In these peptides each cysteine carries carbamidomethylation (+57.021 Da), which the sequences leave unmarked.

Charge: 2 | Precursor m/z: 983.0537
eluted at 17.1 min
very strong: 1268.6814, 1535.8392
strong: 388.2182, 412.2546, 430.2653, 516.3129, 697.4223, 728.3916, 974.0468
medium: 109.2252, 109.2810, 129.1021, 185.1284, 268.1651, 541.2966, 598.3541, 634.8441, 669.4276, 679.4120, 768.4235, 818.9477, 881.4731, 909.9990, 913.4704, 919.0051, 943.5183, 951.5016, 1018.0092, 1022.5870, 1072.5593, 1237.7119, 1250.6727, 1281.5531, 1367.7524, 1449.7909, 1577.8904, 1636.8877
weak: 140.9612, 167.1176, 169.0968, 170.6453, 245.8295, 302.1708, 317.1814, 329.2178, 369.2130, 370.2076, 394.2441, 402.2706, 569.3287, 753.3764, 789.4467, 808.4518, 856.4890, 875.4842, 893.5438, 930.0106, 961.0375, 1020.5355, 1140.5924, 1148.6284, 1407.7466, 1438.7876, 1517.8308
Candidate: KSLTPAVPVESKPDKPSGK
Probability correct: 99%
Calculated monoisotopic mass: 1964.0942 Da | Mass error: -0.7 ppm | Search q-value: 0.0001 | Measured neutral mass: 1964.093 Da
Explained peaks:
mz,ion
1268.68,y12
1535.84,y15
697.42,b7
412.25,b4-18
388.22,y4
728.39,y7
974.05,parent-18(2+)
430.27,b4
516.31,y5
919.01,y18(2+)
679.41,b7-18
1449.79,b14
1577.89,b15
768.42,y15(2+)
1237.71,b12
943.52,y9
1367.75,y13
268.17,int(PAV)
129.10,y1-18
669.43,a7
1250.67,y12-18
1636.89,y16
634.84,y12(2+)
598.35,b6
541.30,int(PVESK)
818.95,y16(2+)
1022.59,b10
910.00,b18(2+)
1072.56,y10
1517.83,y15-18
789.45,b15(2+)
1438.79,y14
875.48,y17(2+)
856.49,y8
369.21,int(TPAV)
402.27,a4
169.10,int(PA)
329.22,b3
893.54,b9
302.17,int(SLT)
370.21,y4-18

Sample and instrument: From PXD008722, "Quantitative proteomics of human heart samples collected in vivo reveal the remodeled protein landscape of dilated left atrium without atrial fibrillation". Derived from Homo sapiens. Sample details: material: right atrium biopsy; clinical group: mitral valve regurgitation; fraction: 9. Protease used: trypsin. Spectra were recorded on Q Exactive using HCD fragmentation.